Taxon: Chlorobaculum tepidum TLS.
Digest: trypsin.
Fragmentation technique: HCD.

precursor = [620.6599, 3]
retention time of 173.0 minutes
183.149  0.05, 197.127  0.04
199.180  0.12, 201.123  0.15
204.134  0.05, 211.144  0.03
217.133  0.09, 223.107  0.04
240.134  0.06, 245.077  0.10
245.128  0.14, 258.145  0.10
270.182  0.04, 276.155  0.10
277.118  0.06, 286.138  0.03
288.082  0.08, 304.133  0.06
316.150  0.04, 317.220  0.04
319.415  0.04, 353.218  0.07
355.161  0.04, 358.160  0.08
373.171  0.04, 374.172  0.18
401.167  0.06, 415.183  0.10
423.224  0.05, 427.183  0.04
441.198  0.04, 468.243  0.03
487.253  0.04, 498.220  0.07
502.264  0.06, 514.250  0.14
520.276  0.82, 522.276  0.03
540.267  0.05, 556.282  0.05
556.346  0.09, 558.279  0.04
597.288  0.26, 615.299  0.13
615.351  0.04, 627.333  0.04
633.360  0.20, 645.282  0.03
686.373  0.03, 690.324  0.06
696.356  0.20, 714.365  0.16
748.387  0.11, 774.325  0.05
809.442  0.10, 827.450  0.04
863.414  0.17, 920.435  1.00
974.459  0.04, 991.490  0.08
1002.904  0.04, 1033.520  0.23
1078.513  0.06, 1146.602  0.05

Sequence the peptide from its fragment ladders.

At charge 3+, a precursor m/z of 620.6599 gives a neutral mass of 1858.958 Da.

Reading the y ions from the C-terminus, with water plus a proton (19.018) as the start:
y2 276.155: +257.137 = a gap consistent with E + K, or R + T
y3 423.224: +147.069 = F
y4 520.276: +97.052 = P
y5 633.360: +113.084 = L/I
y6 748.387: +115.027 = D
y7 863.414: +115.027 = D
y8 920.435: +57.021 = G
y9 1033.520: +113.085 = L/I
y10 1146.602: +113.082 = L/I
From the last y ion up to MH+: 713.36 = residues left unassigned

b ions: N-terminus first, starting mass one proton (1.007):
b2 201.123: +200.116 = a gap consistent with L/I + S, or T + V
b3 316.150: +115.027 = D
b5 558.279: +242.129 = a gap consistent with E + L/I, or K + N
b6 615.299: +57.020 = G
b7 714.365: +99.066 = V
b8 827.450: +113.085 = L/I

Result: <200.116>D<242.129>GVLLGDDLPF<257.137>, incomplete where a mass is shown. I and L are not distinguished.

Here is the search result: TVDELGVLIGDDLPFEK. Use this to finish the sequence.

- TV: calculated 200.116, observed 200.116
- EL: calculated 242.127, observed 242.129
- EK: calculated 257.138, observed 257.137
The whole peptide comes to 1858.956 Da, against 1858.958 measured.

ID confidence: confident
Peaks accounted for: y8 920.435; y4 520.276; b6-H2O 597.288; y9 1033.520; y5 633.360; b7-H2O 696.356; internal PFE 374.172; y7 863.414; b7 714.365; b2 201.123; internal PF 245.128; b6 615.299; y6 748.387; internal DE 245.077; y2 276.155; internal DELG 415.183; y2-H2O 258.145; b8-H2O 809.442; internal PF-CO 217.133; internal DEL 358.160; internal GDD 288.082; internal IGDD 401.167; y4-H2O 502.264; internal FE 277.118; internal LP-CO 183.149; y3 423.224; b5-H2O 540.267; y10 1146.602; internal DDLP 441.198; b3 316.150; y5-H2O 615.351; internal LGV 270.182; b8 827.450; b4-H2O 427.183; b5 558.279; internal LPFE 487.253; a7 686.373; internal IGD 286.138; internal LP 211.144